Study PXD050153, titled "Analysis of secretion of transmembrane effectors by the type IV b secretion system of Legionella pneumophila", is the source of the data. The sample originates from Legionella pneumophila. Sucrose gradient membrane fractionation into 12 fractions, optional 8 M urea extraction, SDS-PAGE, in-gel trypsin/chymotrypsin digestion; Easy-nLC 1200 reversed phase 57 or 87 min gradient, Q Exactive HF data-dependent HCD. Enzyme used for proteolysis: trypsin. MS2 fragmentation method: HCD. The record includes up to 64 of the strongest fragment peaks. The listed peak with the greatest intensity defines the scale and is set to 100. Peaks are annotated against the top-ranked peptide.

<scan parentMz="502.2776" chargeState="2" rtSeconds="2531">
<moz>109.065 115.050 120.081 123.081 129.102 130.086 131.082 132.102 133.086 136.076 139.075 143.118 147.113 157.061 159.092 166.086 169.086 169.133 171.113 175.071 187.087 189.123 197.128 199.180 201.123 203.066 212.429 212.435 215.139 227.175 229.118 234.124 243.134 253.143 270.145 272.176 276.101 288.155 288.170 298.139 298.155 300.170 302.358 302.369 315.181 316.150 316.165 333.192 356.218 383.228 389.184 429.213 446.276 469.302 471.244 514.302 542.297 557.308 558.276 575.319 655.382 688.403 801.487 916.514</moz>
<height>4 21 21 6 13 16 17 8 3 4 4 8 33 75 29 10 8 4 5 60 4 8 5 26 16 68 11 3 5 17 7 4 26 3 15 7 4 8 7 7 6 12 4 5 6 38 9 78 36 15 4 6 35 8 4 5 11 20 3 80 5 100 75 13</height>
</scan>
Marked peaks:
147.11,y1 +K
333.19,y2 +W
446.28,y3 +L
575.32,y4 +E
688.40,y5 +L
801.49,y6 +L
916.51,y7 +D
203.07,b2 +SD
316.15,b3 +L
558.28,b5 +LE
129.10,y1-H2O
130.09,y1-NH3
315.18,y2-H2O
316.17,y2-NH3
557.31,y4-H2O
298.14,b3-H2O
175.07,a2
288.16,a3
199.18,LL-CO internal
201.12,DL-CO internal
215.14,LE-CO internal
227.18,LL internal
229.12,DL internal
243.13,LE internal
272.18,LW-CO internal
300.17,LW internal
356.22,LLE internal
429.21,ELW internal
469.30,LLEL internal
471.24,DLLE internal
542.30,LELW internal
159.09,immonium W
Plausible peptides: {"SDLLELWK": "almost certain, 99%"}
Modifications: none | Molecular formula: C47H74N10O14 | Intensity explained: 74% | Cleavages seen: 7 of 7